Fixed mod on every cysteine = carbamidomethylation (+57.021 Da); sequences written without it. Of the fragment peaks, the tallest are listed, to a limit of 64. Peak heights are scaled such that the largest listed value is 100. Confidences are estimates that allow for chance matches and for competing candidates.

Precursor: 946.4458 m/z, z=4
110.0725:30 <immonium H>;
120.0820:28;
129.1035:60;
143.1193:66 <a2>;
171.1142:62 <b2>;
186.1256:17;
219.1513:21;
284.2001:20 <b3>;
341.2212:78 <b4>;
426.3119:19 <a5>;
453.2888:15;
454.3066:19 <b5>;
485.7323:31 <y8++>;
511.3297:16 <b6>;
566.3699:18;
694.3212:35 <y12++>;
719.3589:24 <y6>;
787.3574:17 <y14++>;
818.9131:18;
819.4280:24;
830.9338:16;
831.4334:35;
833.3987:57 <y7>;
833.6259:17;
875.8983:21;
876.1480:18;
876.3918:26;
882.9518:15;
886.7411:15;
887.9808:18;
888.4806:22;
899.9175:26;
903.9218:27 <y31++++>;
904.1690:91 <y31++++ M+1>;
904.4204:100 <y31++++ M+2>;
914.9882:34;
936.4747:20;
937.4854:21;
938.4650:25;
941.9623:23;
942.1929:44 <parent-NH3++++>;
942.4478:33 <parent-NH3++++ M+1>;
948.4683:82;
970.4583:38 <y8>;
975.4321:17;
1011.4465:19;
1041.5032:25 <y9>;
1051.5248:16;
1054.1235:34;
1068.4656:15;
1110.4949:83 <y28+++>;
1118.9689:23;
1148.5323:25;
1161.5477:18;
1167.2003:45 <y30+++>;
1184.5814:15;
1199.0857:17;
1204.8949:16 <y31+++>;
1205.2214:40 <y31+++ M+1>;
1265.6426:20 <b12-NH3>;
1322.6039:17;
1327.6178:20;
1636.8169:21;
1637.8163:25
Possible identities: {"AVIGIGIEEEDRKHTWMEDADSCVAHNALECAR": "90%"}
PTMs: only the fixed ones
Molecular formula: C157H248N48O55S3
Theoretical neutral mass: 3781.7247 Da
Share of listed intensity explained: 53%
Organism: Homo sapiens
Measured neutral mass: 3781.754 Da
Residues whose order the peaks leave open: A1-V2, I7-D19, A20-D21, S22-V24, A28-R33

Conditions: The sample was obtained from Homo sapiens. Experimental condition: extract: whole proteome; method: triplex SILAC (light/medium/heavy), basic reversed-phase fractionation, Q Exactive; silac mix: light lenalidomide 1 uM, medium lenalidomide 10 uM, heavy DMSO; fraction: 01. Digested with trypsin. How were the ions fragmented? By HCD.